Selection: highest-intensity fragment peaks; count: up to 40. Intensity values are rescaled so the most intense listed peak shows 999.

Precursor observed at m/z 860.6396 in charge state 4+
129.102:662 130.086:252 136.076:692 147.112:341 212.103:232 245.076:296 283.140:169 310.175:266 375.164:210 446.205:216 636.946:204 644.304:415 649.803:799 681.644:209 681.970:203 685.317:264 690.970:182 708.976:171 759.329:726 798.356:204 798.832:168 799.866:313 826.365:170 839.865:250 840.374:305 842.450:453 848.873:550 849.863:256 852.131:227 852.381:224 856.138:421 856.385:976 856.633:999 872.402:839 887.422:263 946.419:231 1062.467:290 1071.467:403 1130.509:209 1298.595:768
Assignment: EDVNKQEEKNEDHTPNYAPANEKN(deam)GNYYK (prob. 0.90)
Mods: deamidation on N24
Formula: C146H215N41O56
Monoisotopic mass: 3438.5236 Da
Precursor mass error: +1.6 ppm
Matched intensity: 81%
Neutral mass: 3438.529 Da
Interpreted peaks: y1-H2O at 129.102, y1-NH3 at 130.086, immonium Y at 136.076, y1 at 147.112, PN internal at 212.103, b2 at 245.076, PAN internal at 283.140, y2 at 310.175, PNY internal at 375.164, PNYA internal at 446.205, y5 at 644.304, y11++ at 649.803, y12++ at 685.317, b17+++ at 690.970, y6 at 759.329, b13++ at 798.356, b14-H2O++ at 839.865, b14-H2O++ isotope at 840.374, b14++ at 848.873, precursor-H2O++++ at 856.138, precursor-NH3++++ at 856.385, precursor-NH3++++ isotope at 856.633, y15++ at 872.402, y7 at 887.422, b18-H2O++ at 1062.467, b18++ at 1071.467, y9 at 1130.509, y11 at 1298.595

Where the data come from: The sample is from Homo sapiens. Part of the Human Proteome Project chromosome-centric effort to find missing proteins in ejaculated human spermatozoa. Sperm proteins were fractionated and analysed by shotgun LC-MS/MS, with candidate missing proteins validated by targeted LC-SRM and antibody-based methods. Sample conditions: material: ejaculated spermatozoa. Fragmented using HCD.